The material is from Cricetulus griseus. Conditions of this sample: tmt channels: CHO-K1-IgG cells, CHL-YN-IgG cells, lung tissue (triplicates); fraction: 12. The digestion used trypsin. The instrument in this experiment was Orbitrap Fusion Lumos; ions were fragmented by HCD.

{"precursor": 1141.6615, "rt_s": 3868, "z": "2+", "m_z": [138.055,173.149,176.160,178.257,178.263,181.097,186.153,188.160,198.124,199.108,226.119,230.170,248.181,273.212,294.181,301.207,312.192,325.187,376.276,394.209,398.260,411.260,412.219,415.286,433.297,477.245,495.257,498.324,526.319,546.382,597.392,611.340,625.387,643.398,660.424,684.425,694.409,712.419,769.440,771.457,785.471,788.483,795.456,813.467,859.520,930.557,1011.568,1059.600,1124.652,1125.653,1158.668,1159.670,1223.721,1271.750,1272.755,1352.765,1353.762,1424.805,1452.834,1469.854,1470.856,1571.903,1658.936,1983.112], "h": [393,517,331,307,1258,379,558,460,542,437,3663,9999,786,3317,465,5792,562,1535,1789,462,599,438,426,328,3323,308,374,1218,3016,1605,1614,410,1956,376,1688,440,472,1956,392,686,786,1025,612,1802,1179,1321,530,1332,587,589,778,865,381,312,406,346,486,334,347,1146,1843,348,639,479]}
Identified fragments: y1+ +K[TMT6plex] 376.276, y2+ +G 433.297, y3+ +L 546.382, y4+ +N 660.424, y5+ +Q 788.483, y6+ +A 859.520, y7+ +A 930.557, y8+ +E 1059.600, y9+ +V 1158.668, y10+ +L 1271.750, y12+ +PT 1469.854, b1+ +[TMT6plex]-A 301.207, b2+ +P 398.260, b3+ +Q 526.319, b4+ +V 625.387, b5+ +S 712.419, b6+ +T 813.467, b8+ +PT 1011.568, b9+ +L 1124.652, b10+ +V 1223.721, b11+ +E 1352.765, y2-H2O+ 415.286, y4-NH3+ 643.398, y5-NH3+ 771.457, y12-NH3+ 1452.834, b5-H2O+ 694.409, b6-H2O+ 795.456, a1+ 273.212, a3+ 498.324, a4+ 597.392, a5+ 684.425, a6+ 785.471, internal TP-H2O 181.097, internal PQ-CO 198.124, internal TP 199.108, internal PQ 226.119, internal PTL-H2O 294.181, internal PTL 312.192, internal PQV 325.187, internal PTLV 411.260, internal PQVS 412.219, internal PTLVEA 611.340, tag ion 230.170, b9+ isotope 1125.653, y9+ isotope 1159.670, y10+ isotope 1272.755, b11+ isotope 1353.762, y12+ isotope 1470.856
Possible sequences:
1. [TMT6plex]-APQVSTPTLVEAAQNLGK[TMT6plex] [confident]
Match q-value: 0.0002 | Precursor neutral mass: 2281.308 Da | Order taken from the database: P7-T8